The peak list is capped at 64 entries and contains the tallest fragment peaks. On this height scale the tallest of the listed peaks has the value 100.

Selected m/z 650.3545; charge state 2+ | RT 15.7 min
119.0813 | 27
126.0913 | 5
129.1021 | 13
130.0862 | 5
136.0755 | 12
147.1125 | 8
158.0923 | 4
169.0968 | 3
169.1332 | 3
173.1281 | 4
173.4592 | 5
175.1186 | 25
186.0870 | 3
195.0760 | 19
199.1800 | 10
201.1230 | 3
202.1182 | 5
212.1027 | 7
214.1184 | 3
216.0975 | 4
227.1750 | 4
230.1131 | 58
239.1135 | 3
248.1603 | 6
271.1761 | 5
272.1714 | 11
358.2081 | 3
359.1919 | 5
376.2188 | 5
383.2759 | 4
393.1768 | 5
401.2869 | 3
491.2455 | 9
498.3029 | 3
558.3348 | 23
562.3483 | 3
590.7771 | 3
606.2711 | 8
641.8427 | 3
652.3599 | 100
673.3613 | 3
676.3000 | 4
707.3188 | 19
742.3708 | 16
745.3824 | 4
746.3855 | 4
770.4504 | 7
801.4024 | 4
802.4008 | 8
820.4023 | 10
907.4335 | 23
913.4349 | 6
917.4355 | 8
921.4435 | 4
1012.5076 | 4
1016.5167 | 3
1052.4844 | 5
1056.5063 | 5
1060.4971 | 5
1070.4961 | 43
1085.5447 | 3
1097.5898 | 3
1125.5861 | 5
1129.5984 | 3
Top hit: IIRDEDGNVLR 0.99
Modifications: none; Theoretical neutral mass: 1298.6943 Da; Precursor mass error: +0.1 ppm; Matched intensity: 22%; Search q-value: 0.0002; Residues whose order the peaks leave open: G7-N8
Fragment annotation: 158.0923 (y1-NH3), 175.1186 (y1), 199.1800 (a2), 227.1750 (b2), 271.1761 (y2-NH3), 383.2759 (b3), 498.3029 (b4), 558.3348 (y5), 641.8427 (parent-NH3²⁺), 673.3613 (y6), 742.3708 (b6), 802.4008 (y7), 913.4349 (b8), 917.4355 (y8), 1012.5076 (b9), 1056.5063 (y9-NH3), 1097.5898 (a10), 1125.5861 (b10)
Apparently also in the isolation window: TQYSLTDDQTK (2+), giving 147.1125 (y1), 230.1131 (b2), 248.1603 (y2), 376.2188 (y3), 393.1768 (b3), 491.2455 (y4), 606.2711 (y5), 707.3188 (y6), 820.4023 (y7), 907.4335 (y8), 1070.4961 (y9)

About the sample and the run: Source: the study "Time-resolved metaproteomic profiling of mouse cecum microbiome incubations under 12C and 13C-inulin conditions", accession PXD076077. The sample was digested using trypsin. Acquired on Orbitrap Fusion with HCD.